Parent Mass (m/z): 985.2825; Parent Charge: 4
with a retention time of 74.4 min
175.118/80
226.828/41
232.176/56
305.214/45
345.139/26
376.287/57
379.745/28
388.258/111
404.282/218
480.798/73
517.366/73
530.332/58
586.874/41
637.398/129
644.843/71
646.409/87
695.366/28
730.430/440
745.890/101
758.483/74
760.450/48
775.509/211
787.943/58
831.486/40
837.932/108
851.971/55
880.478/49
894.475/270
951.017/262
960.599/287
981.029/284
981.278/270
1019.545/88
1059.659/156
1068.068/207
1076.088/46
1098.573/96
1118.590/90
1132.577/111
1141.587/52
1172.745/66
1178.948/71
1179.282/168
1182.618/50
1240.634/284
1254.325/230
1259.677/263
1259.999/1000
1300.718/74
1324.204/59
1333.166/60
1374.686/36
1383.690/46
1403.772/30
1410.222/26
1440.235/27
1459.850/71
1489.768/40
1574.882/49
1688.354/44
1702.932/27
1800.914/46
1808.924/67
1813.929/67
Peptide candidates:
1. (+304.21)-VLENAEGDRTTPSIIAYTQDGETLVGQPAK(+304.21)R, probability 99%
Elemental formula: C158[13C]14H283N43[15N]4O57; Monoisotopic mass: 3937.1042 Da; Mass error: -0.8 ppm; Share of listed intensity explained: 64%; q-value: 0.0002; Observed mass: 3937.101 Da
Fragment annotation: 730.430 (y11 2+), 981.029 (parent-NH3 4+), 981.278 (parent-NH3 4+ isotope), 894.475 (b14 2+), 951.017 (b15 2+), 404.282 (b1), 775.509 (y4), 1068.068 (b17 2+), 1179.282 (y30 3+ isotope), 1059.659 (y7), 637.398 (y9 2+), 1132.577 (b8), 388.258 (y4 2+), 837.932 (b13 2+), 745.890 (b11 2+), 1118.590 (b18 2+), 1019.545 (y16 2+), 646.409 (b3), 175.118 (y1), 758.483 (y4-NH3), 517.366 (b2), 480.798 (y6 2+), 644.843 (b9 2+), 1459.850 (y11), 1178.948 (y30 3+), 1172.745 (y8), 1333.166 (b22 2+), 530.332 (y7 2+), 787.943 (y12 2+), 376.287 (a1), 851.971 (y13 2+), 1182.618 (b19 2+), 1574.882 (y12), 760.450 (b4), 1383.690 (b23 2+), 1076.088 (y17 2+), 305.214 (intact tag), 586.874 (y8 2+), 831.486 (b5), 1489.768 (b25 2+), 1374.686 (b23-H2O 2+), 1403.772 (y23 2+), 695.366 (b10 2+), 379.745 (y4-NH3 2+), 1440.235 (b24 2+), 1702.932 (y13), 345.139 (int TQD)

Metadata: The peptides result from digestion with trypsin. The peptides were measured on Orbitrap Fusion Lumos.